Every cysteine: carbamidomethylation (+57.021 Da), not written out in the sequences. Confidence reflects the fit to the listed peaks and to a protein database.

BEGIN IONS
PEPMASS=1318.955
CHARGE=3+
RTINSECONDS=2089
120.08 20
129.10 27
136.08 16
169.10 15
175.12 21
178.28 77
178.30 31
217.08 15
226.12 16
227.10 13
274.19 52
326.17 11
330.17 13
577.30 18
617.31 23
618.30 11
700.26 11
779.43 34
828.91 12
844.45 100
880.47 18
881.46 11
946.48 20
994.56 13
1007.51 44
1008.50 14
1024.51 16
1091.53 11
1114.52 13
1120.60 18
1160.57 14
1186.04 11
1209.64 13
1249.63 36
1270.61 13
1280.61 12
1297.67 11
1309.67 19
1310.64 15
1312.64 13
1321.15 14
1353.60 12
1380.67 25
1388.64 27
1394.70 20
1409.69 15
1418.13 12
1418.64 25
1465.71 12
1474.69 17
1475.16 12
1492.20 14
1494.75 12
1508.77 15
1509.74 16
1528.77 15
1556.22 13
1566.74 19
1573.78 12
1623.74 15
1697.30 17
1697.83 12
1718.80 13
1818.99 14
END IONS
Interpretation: EAFQSFLDELHETGQLHSMSTWMELYPAVSTDVR (probable, 90%)
Calculated monoisotopic mass: 3953.8240 Da
Share of listed intensity explained: 38%
Cleavages seen: 9 of 33
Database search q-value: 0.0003
Observed mass: 3953.843 Da
Explained peaks:
y1: 175.12
y2: 274.19
y5: 577.30
y8: 844.45
y9: 1007.51
y10: 1120.60
y11: 1249.63
y12: 1380.67
y13: 1566.74
b23^2: 1353.60
b24^2: 1418.13
b25^2: 1474.69
b26^2: 1556.22
y6-NH3^2: 330.17
b21-H2O^2: 1186.04
imm(F): 120.08
imm(Y): 136.08
b24^2 M+1: 1418.64

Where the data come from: Derived from Mus musculus. Sample conditions: material: chromatoid body from testis; genotype: control (Smg6 floxed, Ngn3-Cre negative); extract: DDX4 immunoprecipitation (chromatoid body isolation). Cleavage enzyme: trypsin. Fragmentation was carried out by HCD, with LTQ Orbitrap Elite as the instrument.